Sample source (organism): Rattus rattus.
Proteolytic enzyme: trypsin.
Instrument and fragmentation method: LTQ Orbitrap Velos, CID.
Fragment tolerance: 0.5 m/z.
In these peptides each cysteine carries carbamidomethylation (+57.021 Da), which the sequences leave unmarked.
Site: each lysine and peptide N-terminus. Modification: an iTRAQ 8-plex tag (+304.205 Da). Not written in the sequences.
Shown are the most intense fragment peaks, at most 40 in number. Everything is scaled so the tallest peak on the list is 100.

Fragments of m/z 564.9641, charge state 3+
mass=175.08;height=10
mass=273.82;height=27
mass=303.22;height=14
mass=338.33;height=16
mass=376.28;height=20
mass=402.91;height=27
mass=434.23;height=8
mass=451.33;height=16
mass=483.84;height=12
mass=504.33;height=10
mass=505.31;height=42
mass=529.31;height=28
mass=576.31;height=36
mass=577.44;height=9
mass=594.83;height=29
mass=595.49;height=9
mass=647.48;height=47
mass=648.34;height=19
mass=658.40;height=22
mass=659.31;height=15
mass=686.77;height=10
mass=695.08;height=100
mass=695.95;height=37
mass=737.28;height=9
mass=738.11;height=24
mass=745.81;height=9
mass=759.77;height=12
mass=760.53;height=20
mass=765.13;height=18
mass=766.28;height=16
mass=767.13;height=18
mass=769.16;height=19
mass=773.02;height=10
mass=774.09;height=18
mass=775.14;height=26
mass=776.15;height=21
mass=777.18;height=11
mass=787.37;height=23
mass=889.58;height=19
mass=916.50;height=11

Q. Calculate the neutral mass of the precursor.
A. 1691.870 Da, found by subtracting 1.00728 from the m/z and multiplying the difference by 3.

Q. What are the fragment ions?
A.
  647.48 b4
  505.31 b2
  576.31 b3
  594.83 y10^2+
  529.31 y4-17
  273.82 y4^2+
  402.91 y6^2+
  787.37 y6-17
  658.40 y5-17
  760.53 b5
  376.28 b1
  889.58 b6
  648.34 b4 13C
  338.33 y5^2+
  303.22 y2
  916.50 y7-17
  175.08 y1
  577.44 b3 13C

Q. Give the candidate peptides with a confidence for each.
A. AEAALEEESRQR, 99%

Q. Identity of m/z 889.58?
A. The identity of the m/z 889.58 peak is b6: the first 6 residues (AEAALE), charge 1+.

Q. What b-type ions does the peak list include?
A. b1, b2, b3, b4, b5 and b6.

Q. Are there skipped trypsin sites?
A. 1 found, after R10.

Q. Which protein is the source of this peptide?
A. SWI/SNF-related matrix-associated actin-dependent regulator of chromatin subfamily E member 1 (Smarce1, Q56A18, Rattus norvegicus), residues 114 to 125 (not unique: other genes encoding it, 1).